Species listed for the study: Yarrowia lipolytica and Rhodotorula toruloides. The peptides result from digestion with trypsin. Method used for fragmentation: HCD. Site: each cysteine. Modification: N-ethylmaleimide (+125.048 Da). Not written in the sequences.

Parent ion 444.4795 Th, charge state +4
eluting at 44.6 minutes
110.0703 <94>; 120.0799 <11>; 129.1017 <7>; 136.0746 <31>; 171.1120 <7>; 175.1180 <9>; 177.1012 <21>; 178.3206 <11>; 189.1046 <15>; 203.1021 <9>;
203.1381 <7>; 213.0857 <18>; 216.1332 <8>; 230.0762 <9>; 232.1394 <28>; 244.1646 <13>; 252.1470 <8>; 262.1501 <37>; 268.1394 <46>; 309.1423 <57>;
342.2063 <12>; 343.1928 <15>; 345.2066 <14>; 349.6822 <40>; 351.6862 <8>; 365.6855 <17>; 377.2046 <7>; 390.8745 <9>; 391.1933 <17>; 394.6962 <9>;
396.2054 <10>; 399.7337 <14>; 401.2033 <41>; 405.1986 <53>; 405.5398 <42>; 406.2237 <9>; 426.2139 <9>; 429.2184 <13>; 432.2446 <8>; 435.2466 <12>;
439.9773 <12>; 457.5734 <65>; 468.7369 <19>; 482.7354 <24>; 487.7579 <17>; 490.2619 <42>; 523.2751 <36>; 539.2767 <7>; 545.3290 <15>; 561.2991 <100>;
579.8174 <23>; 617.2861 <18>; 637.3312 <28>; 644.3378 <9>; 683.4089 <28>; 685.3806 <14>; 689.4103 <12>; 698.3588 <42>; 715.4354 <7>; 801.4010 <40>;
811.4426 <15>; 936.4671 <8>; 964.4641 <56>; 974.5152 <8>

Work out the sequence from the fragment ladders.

Precursor m/z = 444.4795, charge = 4+, neutral mass = 1773.889 Da.

y series (read from the C-terminus; start 19.018, water plus a proton):
y1 175.1180: +156.1002 = R
y2 262.1501: +87.0321 = S
y3 391.1933: +129.0432 = E
y4 490.2619: +99.0686 = V
y5 561.2991: +71.0372 = A
y6 698.3588: +137.0597 = H
y7 811.4426: +113.0838 = L/I
From the last y ion to the whole peptide (MH+): 963.45 = a gap, left open

Stepping through the b ions from the N-terminus, beginning from a proton (1.007):
b 268.1394: +267.1321 = a gap, left open
b 405.1986: +137.0592 = H
b 801.4010: +396.2024 = a gap, left open
b 964.4641: +163.0631 = Y

From these steps alone: <gap 267.1321>H<gap 396.2024>YLHAVESR. L is written for L/I.

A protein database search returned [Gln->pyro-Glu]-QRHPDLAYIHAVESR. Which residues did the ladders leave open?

[Gln->pyro-Glu]-QR accounts for the 267.1321 gap (calc. 267.133).
PDLA accounts for the 396.2024 gap (calc. 396.201).
Peptide mass: 1773.891 Da (calculated).

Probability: 0.99
Peak assignments: 110.0703 -> H immonium | 136.0746 -> Y immonium | 171.1120 -> int. AV | 175.1180 -> y1 | 203.1021 -> b3²⁺ | 213.0857 -> int. PD | 262.1501 -> y2 | 268.1394 -> b2 | 309.1423 -> b5²⁺ | 349.6822 -> y6²⁺ | 365.6855 -> b6²⁺ | 377.2046 -> a3 | 391.1933 -> y3 | 401.2033 -> b7²⁺ | 405.1986 -> b3 | 405.5398 -> b10³⁺ | 406.2237 -> y7²⁺ | 429.2184 -> b11³⁺ | 439.9773 -> parent-H2O⁴⁺ | 457.5734 -> y12³⁺ | 482.7354 -> b8²⁺ | 487.7579 -> y8²⁺ | 490.2619 -> y4 | 523.2751 -> y9²⁺ | 539.2767 -> b9²⁺ | 561.2991 -> y5 | 579.8174 -> y10²⁺ | 637.3312 -> y11²⁺ | 698.3588 -> y6 | 801.4010 -> b7 | 811.4426 -> y7 | 936.4671 -> a8 | 964.4641 -> b8